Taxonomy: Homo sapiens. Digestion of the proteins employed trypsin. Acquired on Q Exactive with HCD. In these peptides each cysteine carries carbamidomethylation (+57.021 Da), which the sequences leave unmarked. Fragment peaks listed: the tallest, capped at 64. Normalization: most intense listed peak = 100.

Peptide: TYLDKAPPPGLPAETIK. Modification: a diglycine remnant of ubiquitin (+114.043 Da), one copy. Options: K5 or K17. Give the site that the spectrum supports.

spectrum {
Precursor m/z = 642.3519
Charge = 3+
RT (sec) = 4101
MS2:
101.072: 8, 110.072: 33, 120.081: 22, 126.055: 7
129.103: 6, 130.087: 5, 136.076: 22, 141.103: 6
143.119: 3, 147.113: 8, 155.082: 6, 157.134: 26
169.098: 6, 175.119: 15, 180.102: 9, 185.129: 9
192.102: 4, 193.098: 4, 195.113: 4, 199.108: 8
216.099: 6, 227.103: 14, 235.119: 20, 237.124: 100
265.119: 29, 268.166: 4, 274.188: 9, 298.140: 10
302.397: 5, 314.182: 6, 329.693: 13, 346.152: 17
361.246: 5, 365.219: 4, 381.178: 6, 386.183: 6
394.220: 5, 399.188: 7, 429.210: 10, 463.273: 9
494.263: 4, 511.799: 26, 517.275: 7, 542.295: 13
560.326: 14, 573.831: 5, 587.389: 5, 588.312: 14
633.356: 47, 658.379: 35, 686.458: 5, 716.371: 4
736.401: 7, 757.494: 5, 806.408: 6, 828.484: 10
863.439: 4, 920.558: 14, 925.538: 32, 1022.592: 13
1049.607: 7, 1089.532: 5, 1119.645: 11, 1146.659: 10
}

The modification resides on K5; written in full, TYLDK(+114.04)APPPGLPAETIK. Looking at y10^2 at 511.799, y6 at 658.379 and y9 at 925.538, the match is with K5, not with K17.

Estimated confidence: 0.99
Ion assignments:
ion	m/z
a2	237.12
y6	658.38
y9	925.54
b2	265.12
y10^2	511.80
imm. Y	136.08
y11^2	560.33
y6^2	329.69
y10	1022.59
internal-LDK(+114.04)A	542.30
y11	1119.65
internal-DK(+114.04)A	429.21
internal-PAE	298.14
y8	828.48
y9^2	463.27
y1	147.11
internal-PAET	399.19
internal-K(+114.04)A	314.18
internal-AP	169.10
b6	806.41
internal-AP-CO	141.10
y1-H2O	129.10
internal-PG	155.08
y3	361.25
y1-NH3	130.09
internal-PPGL	365.22
internal-PP	195.11
internal-PGL	268.17
Likely also present: HPEYAVSVLLR, charge 2, m/z 642.36; its peaks: y1 175.12, b2 235.12, y5 587.39, y6 686.46, y7 757.49, y8 920.56, y9 1049.61, y10 1146.66